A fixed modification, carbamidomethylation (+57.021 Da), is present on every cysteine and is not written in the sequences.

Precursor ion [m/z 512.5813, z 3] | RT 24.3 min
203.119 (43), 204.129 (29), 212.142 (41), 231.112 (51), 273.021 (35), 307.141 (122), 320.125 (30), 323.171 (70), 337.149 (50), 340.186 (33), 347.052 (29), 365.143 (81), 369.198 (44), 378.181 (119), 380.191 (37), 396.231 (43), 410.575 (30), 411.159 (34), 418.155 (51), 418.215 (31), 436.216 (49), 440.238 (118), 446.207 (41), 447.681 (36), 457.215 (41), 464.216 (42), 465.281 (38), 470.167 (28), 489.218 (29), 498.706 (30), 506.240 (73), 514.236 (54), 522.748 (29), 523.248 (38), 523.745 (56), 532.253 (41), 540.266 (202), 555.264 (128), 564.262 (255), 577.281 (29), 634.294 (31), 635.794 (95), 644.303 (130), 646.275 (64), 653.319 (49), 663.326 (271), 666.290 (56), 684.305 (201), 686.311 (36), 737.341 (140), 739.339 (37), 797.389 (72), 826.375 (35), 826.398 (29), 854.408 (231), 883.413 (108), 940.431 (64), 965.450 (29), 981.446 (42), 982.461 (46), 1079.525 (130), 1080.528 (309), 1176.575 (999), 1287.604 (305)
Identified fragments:
* 203.119 = a2
* 231.112 = b2
* 323.171 = int(PPQ)
* 369.198 = y3
* 380.191 = int(PPQG)
* 440.238 = y4
* 457.215 = b4
* 540.266 = y10++
* 555.264 = y5
* 644.303 = y12-H2O++
* 653.319 = y12++
* 666.290 = y6-H2O
* 684.305 = y6
* 739.339 = b7
* 797.389 = y7
* 854.408 = y8
* 965.450 = y9-NH3
* 982.461 = y9
* 1079.525 = y10
* 1176.575 = y11
* 1287.604 = y12-H2O
Call: MVEPPQGLEDAGHR (99%)
Formula: C64H102N20O22S
Matched intensity: 51%
Bonds covered: 10 of 13
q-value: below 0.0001
Protein match: Multicopper oxidase PcoA (CCNA_01015, A0A0H3C598)
Position in protein: 406-419
Taxon: Caulobacter vibrioides

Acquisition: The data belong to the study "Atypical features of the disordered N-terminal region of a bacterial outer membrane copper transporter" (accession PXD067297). The sample under study is from Caulobacter vibrioides NA1000. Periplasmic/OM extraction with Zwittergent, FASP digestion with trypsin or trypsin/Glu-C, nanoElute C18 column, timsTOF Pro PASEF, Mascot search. Experimental condition: strain: NA1000; medium: PYE. The digest was prepared with trypsin. The experiment used timsTOF Pro as its mass spectrometer.